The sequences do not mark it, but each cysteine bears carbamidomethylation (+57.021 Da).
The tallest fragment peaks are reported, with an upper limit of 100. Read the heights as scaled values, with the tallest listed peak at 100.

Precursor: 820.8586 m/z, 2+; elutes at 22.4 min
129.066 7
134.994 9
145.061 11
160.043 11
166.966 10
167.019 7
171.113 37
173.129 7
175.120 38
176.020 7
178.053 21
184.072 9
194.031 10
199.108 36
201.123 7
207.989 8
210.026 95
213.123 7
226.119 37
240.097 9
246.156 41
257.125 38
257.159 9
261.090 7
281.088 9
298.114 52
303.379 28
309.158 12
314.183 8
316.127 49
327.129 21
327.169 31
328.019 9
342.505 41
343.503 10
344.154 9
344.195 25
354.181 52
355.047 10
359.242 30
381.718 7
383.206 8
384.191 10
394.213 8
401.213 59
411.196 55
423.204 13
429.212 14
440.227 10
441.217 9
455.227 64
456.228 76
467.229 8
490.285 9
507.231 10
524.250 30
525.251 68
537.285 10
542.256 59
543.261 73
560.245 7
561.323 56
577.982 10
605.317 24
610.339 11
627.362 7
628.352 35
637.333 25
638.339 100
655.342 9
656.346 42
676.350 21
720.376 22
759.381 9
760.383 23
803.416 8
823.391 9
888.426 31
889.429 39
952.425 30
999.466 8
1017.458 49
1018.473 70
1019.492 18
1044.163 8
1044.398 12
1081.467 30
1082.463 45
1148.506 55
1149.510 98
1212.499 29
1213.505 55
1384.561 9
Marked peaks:
401.213	a6
561.323	y5
1148.506	y10-CH4SO
411.196	b6-H2O
298.114	b5-H2O
316.127	b5
246.156	y2
175.120	y1
888.426	y8-CH4SO
952.425	y8
359.242	y3
1081.467	y9
1212.499	y10
676.350	y6
429.212	b6
145.061	b2
823.391	y7
490.285	y4
759.381	y7-CH4SO
184.072	b3-H2O
560.245	b7
Best candidate: SGGGGLMEEM[Oxidation]N[Deamidated]AMLAR
Est. probability: 0.99
Also possible: none
Calculated mass: 1639.7004 Da; Precursor mass error: +1.4 ppm; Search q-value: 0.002; From protein: Vasodilator-stimulated phosphoprotein (VASP, P50552); Position in protein: 258-273; Species: Homo sapiens; Observed mass: 1639.703 Da

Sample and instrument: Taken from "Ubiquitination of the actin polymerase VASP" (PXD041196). This sample is of Homo sapiens origin. Sample conditions: strain: HEK293; material: immunoprecipitated Myc-VASP gel band; genotype: overexpression of Myc-tagged human VASP; treatment: MG-132; dose: 10 µM; time: 1 h; extract: Myc immunoprecipitation. The peptides come from proteins digested with trypsin. Fragment spectra were generated by HCD and measured on Q Exactive HF.